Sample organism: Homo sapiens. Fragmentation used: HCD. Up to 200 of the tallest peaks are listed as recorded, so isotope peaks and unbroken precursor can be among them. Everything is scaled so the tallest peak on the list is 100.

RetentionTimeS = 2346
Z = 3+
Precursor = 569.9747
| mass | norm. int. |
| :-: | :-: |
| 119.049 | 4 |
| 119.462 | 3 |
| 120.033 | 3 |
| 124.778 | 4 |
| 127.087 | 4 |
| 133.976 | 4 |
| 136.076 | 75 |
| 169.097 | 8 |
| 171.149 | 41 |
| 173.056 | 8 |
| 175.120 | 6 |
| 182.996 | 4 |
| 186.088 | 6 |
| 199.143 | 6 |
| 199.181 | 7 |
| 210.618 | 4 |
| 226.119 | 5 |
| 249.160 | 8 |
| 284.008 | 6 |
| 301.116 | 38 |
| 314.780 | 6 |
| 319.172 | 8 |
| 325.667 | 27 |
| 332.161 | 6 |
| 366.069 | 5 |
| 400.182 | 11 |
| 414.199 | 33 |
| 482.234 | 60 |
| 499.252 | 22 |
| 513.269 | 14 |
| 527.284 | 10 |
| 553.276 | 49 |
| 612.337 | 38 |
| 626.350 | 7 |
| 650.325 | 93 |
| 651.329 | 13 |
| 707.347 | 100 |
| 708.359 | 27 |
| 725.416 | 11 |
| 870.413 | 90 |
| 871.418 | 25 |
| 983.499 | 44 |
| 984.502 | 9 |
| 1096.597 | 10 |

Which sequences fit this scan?
VVDGQIIIYGPAYSGR (0.99)

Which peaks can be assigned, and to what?
imm Y: 136.076
internal PA: 169.097
a(2): 171.149
internal DG: 173.056
y(1): 175.120
internal GQ: 186.088
b(2): 199.143
internal GPA: 226.119
internal DGQ: 301.116
y(3): 319.172
y(6)++: 325.667
internal PAY: 332.161
internal VDGQ: 400.182
internal DGQI: 414.199
y(4): 482.234
b(5): 499.252
y(5): 553.276
b(6): 612.337
y(6): 650.325
y(6) isotope: 651.329
y(7): 707.347
b(7): 725.416
y(8): 870.413
y(8) isotope: 871.418
y(9): 983.499
y(9) isotope: 984.502
y(10): 1096.597

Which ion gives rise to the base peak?
m/z 707.347 is y(7): the last 7 residues (GPAYSGR), charge 1+.

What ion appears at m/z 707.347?
Peak at m/z 707.347, assigned y(7): the last 7 residues (GPAYSGR), charge 1+.

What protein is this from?
Pregnancy-specific beta-1-glycoprotein 11 (PSG11, Q9UQ72), residues 83 to 98; the same sequence is also encoded elsewhere (other genes: 3).